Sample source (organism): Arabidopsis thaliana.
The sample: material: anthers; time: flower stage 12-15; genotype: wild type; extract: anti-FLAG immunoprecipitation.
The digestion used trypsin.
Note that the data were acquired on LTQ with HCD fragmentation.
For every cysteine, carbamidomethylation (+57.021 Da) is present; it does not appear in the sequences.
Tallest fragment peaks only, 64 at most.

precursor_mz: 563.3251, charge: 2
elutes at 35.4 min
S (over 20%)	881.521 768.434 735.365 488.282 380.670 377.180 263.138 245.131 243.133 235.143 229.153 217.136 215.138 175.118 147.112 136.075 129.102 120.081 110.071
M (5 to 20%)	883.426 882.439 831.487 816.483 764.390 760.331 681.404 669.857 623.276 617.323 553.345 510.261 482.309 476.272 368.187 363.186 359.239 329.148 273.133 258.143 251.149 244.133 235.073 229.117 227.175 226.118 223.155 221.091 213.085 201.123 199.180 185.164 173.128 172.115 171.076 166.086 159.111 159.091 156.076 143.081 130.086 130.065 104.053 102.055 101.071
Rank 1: MLLSGAAPLPR (prob. 90%)
Modified residues: none
Cleavages seen: 6 of 10
Observed mass: 1124.636 Da
Specificity: one end was not made by the enzyme
Assigned peaks: 104.05 imm(M) | 175.12 y(1) | 217.14 a(2) | 245.13 b(2) | 482.31 y(4) | 553.35 y(5) | 681.40 y(7) | 768.43 y(8) | 881.52 y(9)